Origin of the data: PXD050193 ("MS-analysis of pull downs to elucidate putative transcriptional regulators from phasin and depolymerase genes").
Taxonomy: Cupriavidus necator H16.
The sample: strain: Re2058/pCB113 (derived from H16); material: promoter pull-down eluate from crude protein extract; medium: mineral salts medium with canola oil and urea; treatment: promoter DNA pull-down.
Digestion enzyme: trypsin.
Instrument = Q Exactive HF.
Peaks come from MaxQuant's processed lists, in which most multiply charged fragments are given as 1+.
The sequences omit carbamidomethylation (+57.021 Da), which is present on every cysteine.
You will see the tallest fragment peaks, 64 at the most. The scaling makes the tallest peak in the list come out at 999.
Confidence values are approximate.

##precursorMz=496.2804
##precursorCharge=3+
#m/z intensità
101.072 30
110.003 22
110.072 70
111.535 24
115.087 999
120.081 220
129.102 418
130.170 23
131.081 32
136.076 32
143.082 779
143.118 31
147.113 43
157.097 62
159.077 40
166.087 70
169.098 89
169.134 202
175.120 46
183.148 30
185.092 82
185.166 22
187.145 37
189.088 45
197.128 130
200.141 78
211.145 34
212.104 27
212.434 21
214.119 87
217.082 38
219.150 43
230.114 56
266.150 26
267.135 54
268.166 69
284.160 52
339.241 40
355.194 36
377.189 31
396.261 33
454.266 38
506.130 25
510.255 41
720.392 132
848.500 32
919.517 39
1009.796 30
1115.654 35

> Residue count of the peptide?
Residues: 15.

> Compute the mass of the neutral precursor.
1485.819 Da, obtained as 3 × (m/z − 1.00728).

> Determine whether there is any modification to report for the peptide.
Negative.

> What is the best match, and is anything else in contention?
AAAASPVAKPLKDTF
Confidence: 0.99

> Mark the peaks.
166.087 (y1), 267.135 (y2), 510.255 (y4), 720.392 (y6), 848.500 (y7), 919.517 (y8), 1115.654 (y10), 143.082 (b2), 214.119 (b3), 115.087 (a2), 131.081 (AS-28 internal), 157.097 (SP-28 internal), 159.077 (AS internal), 169.134 (PV-28 internal), 183.148 (PL-28 internal), 185.092 (SP internal), 189.088 (DT-28 internal), 197.128 (PV internal), 200.141 (AK internal), 211.145 (PL internal), 212.104 (AAS-18 internal), 217.082 (DT internal), 230.114 (AAS internal), 266.150 (SPV-18 internal), 268.166 (PVA internal), 284.160 (SPV internal), 339.241 (KPL internal), 396.261 (PVAK internal), 454.266 (PLKD internal), 120.081 (immonium F)

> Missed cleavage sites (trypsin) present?
Cleavage was missed after K12, for a total of 1.

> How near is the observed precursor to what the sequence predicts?
Calculated m/z: 496.2803; error: +0.2 ppm.

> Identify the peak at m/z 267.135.
m/z 267.135 represents y2, namely the last 2 residues (TF), charge 1+.

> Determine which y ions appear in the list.
y1, y2, y4, y6, y7, y8 and y10.